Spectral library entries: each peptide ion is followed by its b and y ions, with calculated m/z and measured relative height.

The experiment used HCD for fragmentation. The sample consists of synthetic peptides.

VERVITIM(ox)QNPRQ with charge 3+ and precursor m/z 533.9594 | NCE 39
147.076[1100][y1] 200.619[500][y3^2] 229.118[500][b2] 242.648[200][b4^2] 299.190[200][b5^2] 303.178[700][y2] 349.713[600][b6^2] 385.219[2800][b3] 395.187[200][y6^2] 400.230[10000][y3]
484.288[2200][b4] 514.273[5298][y4] 597.372[2700][b5] 642.332[6099][y5] 698.420[6802][b6] 789.367[1801][y6] 811.504[3201][b7] 902.451[200][y7] 958.539[500][b8]

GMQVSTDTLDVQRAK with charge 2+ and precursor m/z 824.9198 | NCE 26
147.113[500][y1] 189.069[400][b2] 218.150[500][y2] 317.128[9102][b3] 374.251[1000][y3] 416.196[2600][b4] 502.310[1700][y4] 503.228[1600][b5] 573.809[300][y10^2] 601.378[4299][y5]
617.325[2400][y11^2] 666.859[2700][y12^2] 716.405[2300][y6] 719.303[900][b7] 730.889[4500][y13^2] 796.409[900][y14^2] 820.351[800][b8] 829.489[1899][y7] 930.537[4600][y8] 933.435[300][b9]
1045.564[3000][y9] 1048.462[1899][b10] 1146.611[3999][y10] 1233.643[10000][y11] 1332.712[2800][y12]

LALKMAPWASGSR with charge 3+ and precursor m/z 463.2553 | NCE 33
175.119[1600][y1] 185.128[2000][b2] 203.606[300][y4^2] 262.151[600][y2] 298.213[200][b3] 319.172[2600][y3] 363.223[400][b7^2] 380.690[600][y7^2] 406.204[9902][y4] 426.307[100][b4]
477.242[10000][y5] 491.781[100][b9^2] 545.777[600][y10^2] 557.348[500][b5] 602.319[100][y11^2] 628.385[2700][b6] 637.837[200][y12^2] 663.321[2600][y6] 725.438[1000][b7] 760.374[2400][y7]
831.411[1100][y8] 911.517[500][b8] 962.451[1500][y9] 1090.546[100][y10]

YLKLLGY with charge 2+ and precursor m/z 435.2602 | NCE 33
182.081[9702][y1] 239.103[6299][y2] 277.155[1600][b2] 352.187[1899][y3] 405.250[800][b3] 465.271[1000][y4] 518.334[3201][b4] 593.366[10000][y5] 631.418[1000][b5] 688.439[1100][b6]
706.450[3701][y6]

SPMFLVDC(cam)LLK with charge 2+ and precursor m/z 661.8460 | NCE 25
147.113[2300][y1] 185.092[1400][b2] 260.197[1899][y2] 316.133[1300][b3] 463.201[4600][b4] 533.312[1700][y4] 569.804[1400][y9^2] 576.285[4600][b5] 618.330[5601][y10^2] 648.339[5498][y5]
747.407[9199][y6] 860.491[8999][y7] 1007.559[10000][y8] 1063.495[1500][b9] 1138.600[1801][y9]